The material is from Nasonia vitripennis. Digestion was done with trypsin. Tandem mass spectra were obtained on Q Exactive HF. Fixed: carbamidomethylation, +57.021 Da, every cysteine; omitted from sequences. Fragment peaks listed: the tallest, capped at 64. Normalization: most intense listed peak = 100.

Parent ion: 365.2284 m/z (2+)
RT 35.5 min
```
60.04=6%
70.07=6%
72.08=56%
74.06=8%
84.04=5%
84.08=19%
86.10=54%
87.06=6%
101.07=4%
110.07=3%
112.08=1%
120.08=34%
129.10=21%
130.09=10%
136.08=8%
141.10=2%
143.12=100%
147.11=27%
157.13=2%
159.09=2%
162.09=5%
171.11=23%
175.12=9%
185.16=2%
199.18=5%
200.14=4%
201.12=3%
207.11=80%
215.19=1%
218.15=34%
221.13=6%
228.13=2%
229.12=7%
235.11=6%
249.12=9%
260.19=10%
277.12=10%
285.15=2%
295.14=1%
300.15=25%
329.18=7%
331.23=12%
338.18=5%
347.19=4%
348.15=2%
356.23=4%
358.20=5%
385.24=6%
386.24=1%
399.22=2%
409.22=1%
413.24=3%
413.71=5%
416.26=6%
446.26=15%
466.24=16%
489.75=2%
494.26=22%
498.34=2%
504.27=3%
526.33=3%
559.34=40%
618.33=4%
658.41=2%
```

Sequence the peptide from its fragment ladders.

The precursor appears at m/z 365.2284 with charge 2+; its neutral mass is 728.442 Da.

y ladder as read from the C-terminus, with water plus a proton (19.018) as the base:
y1 147.11: +128.09 = K
y2 260.19: +113.08 = L/I
y3 331.23: +71.04 = A
y4 446.26: +115.03 = D
y5 559.34: +113.08 = L/I
y6 658.41: +99.07 = V
Taking the last y ion from MH+ leaves 71.04 = A

Reading from the N-terminal end, the b series starts at a proton (1.007):
b2 171.11: +170.10 = possibly A + V, or G + L/I (order not shown)
b4 399.22: +228.11 = possibly D + L/I, or E + V, or M + P (order not shown)
Step from the final b ion to the whole peptide (MH+ - H2O): 312.22 = perhaps R + R

So the match is AVIDAIK, and its mass works out to 728.443 Da. Caveat: nothing in these steps tells L from I.

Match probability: 98%
Fragment ions:
imm V: 72.08
imm K-NH3: 84.08
imm L/I: 86.10
y1-H2O: 129.10
y1-NH3: 130.09
a2: 143.12
y1: 147.11
b2: 171.11
int(ID-CO): 201.12
int(ID): 229.12
y2: 260.19
int(IDA): 300.15
y3: 331.23
b4: 399.22
int(IDAI): 413.24
y4: 446.26
y5: 559.34
y6: 658.41